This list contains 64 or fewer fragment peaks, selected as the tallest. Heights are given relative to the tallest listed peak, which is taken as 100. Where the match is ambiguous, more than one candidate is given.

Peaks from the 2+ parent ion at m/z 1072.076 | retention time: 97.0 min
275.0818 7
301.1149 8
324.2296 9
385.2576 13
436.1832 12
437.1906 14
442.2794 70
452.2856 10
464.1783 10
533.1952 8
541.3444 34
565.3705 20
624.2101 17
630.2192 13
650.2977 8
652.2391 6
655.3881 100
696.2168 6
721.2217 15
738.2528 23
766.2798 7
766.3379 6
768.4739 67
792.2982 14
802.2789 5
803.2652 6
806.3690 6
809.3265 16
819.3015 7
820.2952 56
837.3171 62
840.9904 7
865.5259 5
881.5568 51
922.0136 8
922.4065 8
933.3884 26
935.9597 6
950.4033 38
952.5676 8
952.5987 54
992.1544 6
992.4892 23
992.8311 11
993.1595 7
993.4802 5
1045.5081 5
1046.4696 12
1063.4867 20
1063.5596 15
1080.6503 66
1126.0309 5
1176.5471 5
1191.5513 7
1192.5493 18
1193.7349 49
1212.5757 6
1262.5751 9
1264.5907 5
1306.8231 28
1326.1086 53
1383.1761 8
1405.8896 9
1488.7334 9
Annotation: 385.2576 y3 +PLR, 442.2794 y4 +G, 541.3444 y5 +V, 655.3881 y6 +N, 768.4739 y7 +I, 881.5568 y8 +L, 952.5987 y9 +A, 1080.6503 y10 +Q, 1193.7349 y11 +L, 1306.8231 y12 +I, 1405.8896 y13 +V, 922.0136 y16^2 +YC[+57.0215]N, 301.1149 b3 +AND, 464.1783 b4 +Y, 624.2101 b5 +C[+57.0215], 738.2528 b6 +N, 837.3171 b7 +V, 950.4033 b8 +I, 1063.4867 b9 +L, 1191.5513 b10 +Q, 1262.5751 b11 +A, 1488.7334 b13 +LI, 721.2217 b6-NH3, 819.3015 b7-H2O, 820.2952 b7-NH3, 933.3884 b8-NH3, 1046.4696 b9-NH3, 436.1832 a4, 809.3265 a7, 922.4065 a8, 1063.5596 precursor-NH3^2, 275.0818 int(C[+57.0215]N)
Peptide call: ANDYC[+57.0215]NVILQALINVGPLR, confident
Mods: carbamidomethylation on C5
Elemental formula: C94H155N27O28S
Explained intensity: 74%
Backbone bonds with an ion: 14 of 18
Protein: Ubiquitin carboxyl-terminal hydrolase 39 (EDS130_LOCUS5404, A0A813TB81)
Residues: 192-210
Residues whose order the peaks leave open: A1-D3, P17-R19

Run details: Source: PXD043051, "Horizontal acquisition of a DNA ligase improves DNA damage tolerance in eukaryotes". Organism of origin: Adineta vaga. Conditions of this sample: material: whole animal soluble protein extract. The protein sample was treated with trypsin for digestion. Tandem mass spectra were obtained on timsTOF Pro.